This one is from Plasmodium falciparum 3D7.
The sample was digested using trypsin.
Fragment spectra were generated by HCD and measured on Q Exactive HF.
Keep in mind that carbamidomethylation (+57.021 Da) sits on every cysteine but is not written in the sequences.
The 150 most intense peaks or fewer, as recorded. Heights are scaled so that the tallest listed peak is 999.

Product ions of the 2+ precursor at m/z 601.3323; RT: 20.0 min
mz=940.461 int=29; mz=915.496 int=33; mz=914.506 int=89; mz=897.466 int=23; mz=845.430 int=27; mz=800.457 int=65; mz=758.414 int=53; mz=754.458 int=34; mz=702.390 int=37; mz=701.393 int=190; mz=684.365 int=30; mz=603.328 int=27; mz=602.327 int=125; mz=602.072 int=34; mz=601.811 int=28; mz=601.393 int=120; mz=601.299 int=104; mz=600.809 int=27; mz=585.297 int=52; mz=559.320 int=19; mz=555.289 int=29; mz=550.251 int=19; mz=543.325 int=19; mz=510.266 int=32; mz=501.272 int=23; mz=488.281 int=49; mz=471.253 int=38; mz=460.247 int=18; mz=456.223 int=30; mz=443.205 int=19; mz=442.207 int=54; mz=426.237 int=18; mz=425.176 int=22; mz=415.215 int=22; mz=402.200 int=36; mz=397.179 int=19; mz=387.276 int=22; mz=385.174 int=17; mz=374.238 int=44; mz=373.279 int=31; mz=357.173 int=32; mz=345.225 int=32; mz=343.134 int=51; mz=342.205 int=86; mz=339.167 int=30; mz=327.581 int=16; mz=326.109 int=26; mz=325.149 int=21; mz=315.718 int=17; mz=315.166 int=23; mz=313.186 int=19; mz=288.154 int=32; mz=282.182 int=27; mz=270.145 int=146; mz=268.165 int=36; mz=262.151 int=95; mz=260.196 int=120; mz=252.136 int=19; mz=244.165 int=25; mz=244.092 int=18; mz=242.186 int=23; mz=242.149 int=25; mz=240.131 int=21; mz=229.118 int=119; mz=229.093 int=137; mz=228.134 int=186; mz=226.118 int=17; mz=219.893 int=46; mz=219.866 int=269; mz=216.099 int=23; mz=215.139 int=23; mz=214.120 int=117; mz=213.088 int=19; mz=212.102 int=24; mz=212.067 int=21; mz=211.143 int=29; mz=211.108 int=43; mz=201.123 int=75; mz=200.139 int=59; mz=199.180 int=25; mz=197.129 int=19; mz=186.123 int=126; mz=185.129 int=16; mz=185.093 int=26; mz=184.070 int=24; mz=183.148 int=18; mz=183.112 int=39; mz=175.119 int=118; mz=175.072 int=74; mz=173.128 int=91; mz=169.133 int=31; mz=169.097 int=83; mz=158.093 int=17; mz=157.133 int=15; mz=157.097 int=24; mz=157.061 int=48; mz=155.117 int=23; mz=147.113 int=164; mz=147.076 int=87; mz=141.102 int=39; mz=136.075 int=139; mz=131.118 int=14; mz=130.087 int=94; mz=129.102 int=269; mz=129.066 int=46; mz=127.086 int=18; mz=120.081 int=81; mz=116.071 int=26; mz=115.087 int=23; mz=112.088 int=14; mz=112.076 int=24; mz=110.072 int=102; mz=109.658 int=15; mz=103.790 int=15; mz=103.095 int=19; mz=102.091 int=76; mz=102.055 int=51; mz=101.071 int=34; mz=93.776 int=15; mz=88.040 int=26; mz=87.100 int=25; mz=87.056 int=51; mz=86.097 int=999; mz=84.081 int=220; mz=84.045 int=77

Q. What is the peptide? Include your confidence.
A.
- SSINVVNNNIK (99%)

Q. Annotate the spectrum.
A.
86.097: L/I immonium
129.102: y1-H2O
84.081: K-NH3 immonium
701.393: y6
147.113: y1
270.145: b3-H2O
260.196: y2
130.087: y1-NH3
914.506: y8
147.076: a2
175.072: b2
800.457: y7
442.207: int(VNNN)
585.297: y5-NH3
87.056: N immonium
343.134: int(NNN)
488.281: y4
157.061: b2-H2O
374.238: y3
471.253: y4-NH3
702.390: y6 iso1
402.200: b4
288.154: b3
456.223: int(NNNI)
684.365: y6-NH3
87.100: L/I immonium iso1
242.186: y2-H2O
897.466: y8-NH3
501.272: b5
315.166: int(SIN)
313.186: int(NVV)
385.174: b4-NH3

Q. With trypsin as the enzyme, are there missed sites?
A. None were missed.

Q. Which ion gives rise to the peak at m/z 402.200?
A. The peak at m/z 402.200 belongs to b4, i.e. the first 4 residues (SSIN), charge 1+.

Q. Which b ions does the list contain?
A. b2, b3, b4 and b5.